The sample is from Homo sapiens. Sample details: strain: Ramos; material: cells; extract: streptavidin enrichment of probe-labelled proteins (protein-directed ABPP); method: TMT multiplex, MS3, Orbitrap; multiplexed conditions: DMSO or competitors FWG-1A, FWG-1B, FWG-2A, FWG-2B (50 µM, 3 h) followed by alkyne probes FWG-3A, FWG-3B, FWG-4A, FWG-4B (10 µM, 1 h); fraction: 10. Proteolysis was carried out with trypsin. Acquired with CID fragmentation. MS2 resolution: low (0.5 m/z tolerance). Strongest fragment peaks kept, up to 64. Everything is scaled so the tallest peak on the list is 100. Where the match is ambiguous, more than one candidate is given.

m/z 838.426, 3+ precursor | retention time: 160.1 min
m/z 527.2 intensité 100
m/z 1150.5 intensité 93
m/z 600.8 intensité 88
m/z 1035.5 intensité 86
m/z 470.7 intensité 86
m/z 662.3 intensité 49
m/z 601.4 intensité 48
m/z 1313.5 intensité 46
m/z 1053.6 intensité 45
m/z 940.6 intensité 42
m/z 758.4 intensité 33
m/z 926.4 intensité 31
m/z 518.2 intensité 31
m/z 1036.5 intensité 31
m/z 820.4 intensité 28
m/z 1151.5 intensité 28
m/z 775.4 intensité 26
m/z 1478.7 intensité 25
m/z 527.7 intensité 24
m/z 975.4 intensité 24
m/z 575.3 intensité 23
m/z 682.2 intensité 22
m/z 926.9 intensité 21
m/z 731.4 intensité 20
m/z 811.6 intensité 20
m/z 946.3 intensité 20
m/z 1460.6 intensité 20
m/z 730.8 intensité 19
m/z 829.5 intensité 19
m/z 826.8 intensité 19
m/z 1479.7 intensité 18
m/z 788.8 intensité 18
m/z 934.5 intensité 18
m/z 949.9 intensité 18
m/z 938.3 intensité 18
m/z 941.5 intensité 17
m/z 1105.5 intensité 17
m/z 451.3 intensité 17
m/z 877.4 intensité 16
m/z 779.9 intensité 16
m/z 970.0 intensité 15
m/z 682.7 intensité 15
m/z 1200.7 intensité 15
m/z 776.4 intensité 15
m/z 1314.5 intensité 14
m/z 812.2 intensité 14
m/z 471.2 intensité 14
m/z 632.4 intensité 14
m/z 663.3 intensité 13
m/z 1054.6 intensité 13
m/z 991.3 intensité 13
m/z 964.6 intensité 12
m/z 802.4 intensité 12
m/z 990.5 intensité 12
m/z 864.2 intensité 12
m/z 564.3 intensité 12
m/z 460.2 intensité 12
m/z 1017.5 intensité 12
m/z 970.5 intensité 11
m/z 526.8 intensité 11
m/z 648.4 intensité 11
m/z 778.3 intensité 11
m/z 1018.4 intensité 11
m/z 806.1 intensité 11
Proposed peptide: [TMTpro]-AFGFNVLFYDPYLSDGVER
Estimated confidence: 0.99
Modifications: a TMTpro tag on the N-terminus
Theoretical neutral mass: 2512.2599 Da
Backbone bonds with an ion: 10 of 18
Protein match: C-terminal-binding protein 1 (CTBP1, Q13363)
Position in protein: 195-213
Taxon: Homo sapiens
Stretches of unproven order: A1-V6, P11-Y12, G16-V17, E18-R19
Peak labels:
ion	m/z
y4	460.2
b6++	470.7
y9++	518.2
b7++	527.2
y5	575.3
b8++	600.8
y6	662.3
y6 isotope	663.3
b9++	682.7
y7	775.4
y7 isotope	776.4
b13++	926.4
b6	940.6
b6 isotope	941.5
b14++	970.0
y9	1035.5
y9 isotope	1036.5
b7	1053.6
b7 isotope	1054.6
b17++	1105.5
y10	1150.5
y10 isotope	1151.5
b8	1200.7
y11	1313.5
y11 isotope	1314.5
y12	1460.6
b10	1478.7
b10 isotope	1479.7